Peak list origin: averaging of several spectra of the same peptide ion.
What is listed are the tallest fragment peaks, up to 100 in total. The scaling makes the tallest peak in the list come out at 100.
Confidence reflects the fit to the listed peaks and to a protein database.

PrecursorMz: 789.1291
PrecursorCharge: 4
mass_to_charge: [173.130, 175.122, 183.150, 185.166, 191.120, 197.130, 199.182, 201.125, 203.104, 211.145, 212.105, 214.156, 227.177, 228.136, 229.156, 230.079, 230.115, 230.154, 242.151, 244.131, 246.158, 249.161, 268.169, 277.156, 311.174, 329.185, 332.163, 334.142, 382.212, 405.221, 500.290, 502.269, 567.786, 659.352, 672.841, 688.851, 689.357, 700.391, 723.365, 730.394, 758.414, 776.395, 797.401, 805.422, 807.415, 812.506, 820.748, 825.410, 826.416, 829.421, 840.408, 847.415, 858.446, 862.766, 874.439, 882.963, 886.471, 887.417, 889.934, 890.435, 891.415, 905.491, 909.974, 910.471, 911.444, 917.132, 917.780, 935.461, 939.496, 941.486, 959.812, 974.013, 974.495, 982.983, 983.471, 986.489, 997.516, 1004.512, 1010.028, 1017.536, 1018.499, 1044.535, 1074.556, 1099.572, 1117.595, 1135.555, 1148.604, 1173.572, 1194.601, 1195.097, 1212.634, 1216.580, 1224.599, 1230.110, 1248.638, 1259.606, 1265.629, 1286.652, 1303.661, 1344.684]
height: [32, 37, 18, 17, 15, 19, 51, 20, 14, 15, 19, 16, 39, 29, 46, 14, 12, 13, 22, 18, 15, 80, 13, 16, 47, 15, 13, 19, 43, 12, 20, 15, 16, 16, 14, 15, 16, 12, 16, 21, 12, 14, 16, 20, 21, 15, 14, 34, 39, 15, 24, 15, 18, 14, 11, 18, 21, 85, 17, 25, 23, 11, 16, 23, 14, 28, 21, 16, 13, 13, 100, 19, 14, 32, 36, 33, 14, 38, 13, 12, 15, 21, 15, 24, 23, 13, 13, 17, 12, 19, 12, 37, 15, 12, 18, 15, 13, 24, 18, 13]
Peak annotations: y1 = 175.122, y6 = 730.394, y7 = 858.446, y8 = 1044.535, y10 = 1216.580, y11 = 1344.684, y11^2+ = 672.841, y12^2+ = 723.365, y14^2+ = 825.410, y15^2+ = 889.934, y16^2+ = 982.983, y17^2+ = 1018.499, y15^2+ 13C = 890.435, y16^2+ 13C = 983.471
Candidate: MSELN[+0.9840]EKLATAWEGFTKGDWQNEVNVR
Match probability: 90%
Mods: deamidation on N5
Chemical formula: C138H209N37O46S
Calculated monoisotopic mass: 3152.4873 Da
Share of listed intensity explained: 15%
Bond coverage: 11 of 26
From protein: Formate acetyltransferase 1 (pflB, P09373)
Protein positions: 1-27
Protein's organism: Escherichia coli
Stretches of unproven order: M1-T10, G14-F15, G18-D19, N22-V26

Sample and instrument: Origin (species): Escherichia coli. Fragmented by HCD.